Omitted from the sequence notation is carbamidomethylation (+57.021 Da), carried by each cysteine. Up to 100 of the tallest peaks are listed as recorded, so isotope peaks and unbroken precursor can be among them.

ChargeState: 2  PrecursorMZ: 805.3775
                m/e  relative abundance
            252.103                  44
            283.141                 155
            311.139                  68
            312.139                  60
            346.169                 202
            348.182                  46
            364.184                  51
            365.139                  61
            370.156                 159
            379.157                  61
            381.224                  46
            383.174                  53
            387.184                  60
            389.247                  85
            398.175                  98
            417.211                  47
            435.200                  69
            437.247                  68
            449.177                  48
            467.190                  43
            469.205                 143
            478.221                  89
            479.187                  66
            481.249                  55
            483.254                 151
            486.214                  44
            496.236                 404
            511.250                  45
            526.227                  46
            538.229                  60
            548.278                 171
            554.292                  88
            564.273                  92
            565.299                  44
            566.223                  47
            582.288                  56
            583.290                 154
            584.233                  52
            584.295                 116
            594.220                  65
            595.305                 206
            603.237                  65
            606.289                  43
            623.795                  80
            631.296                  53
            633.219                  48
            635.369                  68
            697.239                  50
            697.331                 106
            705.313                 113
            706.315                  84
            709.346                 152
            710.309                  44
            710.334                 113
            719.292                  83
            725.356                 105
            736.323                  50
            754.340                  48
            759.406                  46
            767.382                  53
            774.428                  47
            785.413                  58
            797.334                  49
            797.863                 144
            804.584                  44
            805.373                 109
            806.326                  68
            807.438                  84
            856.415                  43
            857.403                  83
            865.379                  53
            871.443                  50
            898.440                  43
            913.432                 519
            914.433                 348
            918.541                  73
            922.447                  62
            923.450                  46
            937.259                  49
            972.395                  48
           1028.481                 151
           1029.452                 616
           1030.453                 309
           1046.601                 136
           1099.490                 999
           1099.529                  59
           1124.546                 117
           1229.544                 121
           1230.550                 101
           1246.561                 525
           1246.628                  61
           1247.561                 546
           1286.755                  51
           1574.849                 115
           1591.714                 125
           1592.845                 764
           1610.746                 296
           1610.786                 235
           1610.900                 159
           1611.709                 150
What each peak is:
496.236  y4
595.305  y5 +V
709.346  y6 +N
856.415  y7 +F
913.432  y8 +G
1099.490  y10 +AD
1246.561  y11 +F
623.795  y11 2+
705.313  y12 2+ +Y
364.184  b3 +LSY
511.250  b4 +F
582.288  b5 +A
754.340  b7 +DG
1229.544  b11
478.221  y4-H2O
346.169  b3-H2O
564.273  b5-H2O
736.323  b7-H2O
483.254  a4
554.292  a5
805.373  precursor 2+
469.205  int(SYFA)
914.433  y8 M+1
1230.550  b11 M+1
1247.561  y11 M+1
Peptide call: LSYFADGFNVDFSK (almost certain)
PTMs: none
Molecular formula: C76H104N16O23
Explained intensity: 41%
Bond coverage: 10 of 13
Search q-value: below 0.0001
Observed mass: 1608.740 Da
Stretches of unproven order: L1-S2, F12-K14

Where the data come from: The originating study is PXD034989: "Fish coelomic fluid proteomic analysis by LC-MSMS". Digest: trypsin. The spectra were recorded on timsTOF Pro.